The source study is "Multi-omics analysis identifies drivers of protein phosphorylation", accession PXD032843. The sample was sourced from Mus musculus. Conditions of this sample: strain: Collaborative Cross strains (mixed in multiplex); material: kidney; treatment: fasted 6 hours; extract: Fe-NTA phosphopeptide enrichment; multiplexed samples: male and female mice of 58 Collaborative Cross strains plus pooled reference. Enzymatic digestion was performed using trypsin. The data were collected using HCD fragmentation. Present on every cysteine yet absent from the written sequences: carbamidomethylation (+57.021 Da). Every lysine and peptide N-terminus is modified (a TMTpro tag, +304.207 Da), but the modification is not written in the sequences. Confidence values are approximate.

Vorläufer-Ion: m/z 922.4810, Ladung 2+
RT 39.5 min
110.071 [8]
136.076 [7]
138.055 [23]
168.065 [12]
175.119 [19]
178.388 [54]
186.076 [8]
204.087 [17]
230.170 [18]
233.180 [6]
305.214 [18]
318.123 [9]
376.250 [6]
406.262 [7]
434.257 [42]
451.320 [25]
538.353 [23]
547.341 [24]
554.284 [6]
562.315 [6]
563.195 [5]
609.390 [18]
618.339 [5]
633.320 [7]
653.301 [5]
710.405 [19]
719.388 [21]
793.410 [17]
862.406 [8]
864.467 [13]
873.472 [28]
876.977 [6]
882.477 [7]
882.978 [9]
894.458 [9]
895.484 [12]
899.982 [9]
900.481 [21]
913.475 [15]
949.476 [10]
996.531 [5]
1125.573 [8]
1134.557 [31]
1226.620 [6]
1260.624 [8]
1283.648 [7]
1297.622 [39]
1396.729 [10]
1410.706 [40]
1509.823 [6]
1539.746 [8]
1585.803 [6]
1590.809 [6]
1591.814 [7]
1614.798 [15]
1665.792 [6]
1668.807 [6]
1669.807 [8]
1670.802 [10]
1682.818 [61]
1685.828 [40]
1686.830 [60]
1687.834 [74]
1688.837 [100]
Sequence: EIYGQTETGLICR 0.99
Modifications: only the fixed ones; Precursor mass error: +0.2 ppm; Share of listed intensity explained: 31%; Cleavages seen: 11 of 12; Protein: Acyl-coenzyme A synthetase ACSM2, mitochondrial (Acsm2, Q8K0L3); Position in protein: 360-372; Precursor neutral mass: 1842.947 Da
Fragment annotation:
110.071 [8] none
136.076 [7] Y immonium
138.055 [23] none
168.065 [12] none
175.119 [19] y1
178.388 [54] none
186.076 [8] none
204.087 [17] none
230.170 [18] none
233.180 [6] none
305.214 [18] whole tag
318.123 [9] y2-NH3
376.250 [6] none
406.262 [7] a1
434.257 [42] b1
451.320 [25] none
538.353 [23] none
547.341 [24] b2
554.284 [6] none
562.315 [6] none
563.195 [5] none
609.390 [18] none
618.339 [5] y5
633.320 [7] none
653.301 [5] none
710.405 [19] b3
719.388 [21] y6
793.410 [17] none
862.406 [8] none
864.467 [13] none
873.472 [28] none
876.977 [6] none
882.477 [7] none
882.978 [9] none
894.458 [9] none
895.484 [12] b5
899.982 [9] none
900.481 [21] none
913.475 [15] precursor-H2O^2
949.476 [10] y8
996.531 [5] b6
1125.573 [8] b7
1134.557 [31] y10
1226.620 [6] b8
1260.624 [8] none
1283.648 [7] b9
1297.622 [39] y11
1396.729 [10] b10
1410.706 [40] y12
1509.823 [6] b11
1539.746 [8] none
1585.803 [6] none
1590.809 [6] none
1591.814 [7] none
1614.798 [15] none
1665.792 [6] none
1668.807 [6] none
1669.807 [8] none
1670.802 [10] none
1682.818 [61] none
1685.828 [40] none
1686.830 [60] none
1687.834 [74] none
1688.837 [100] none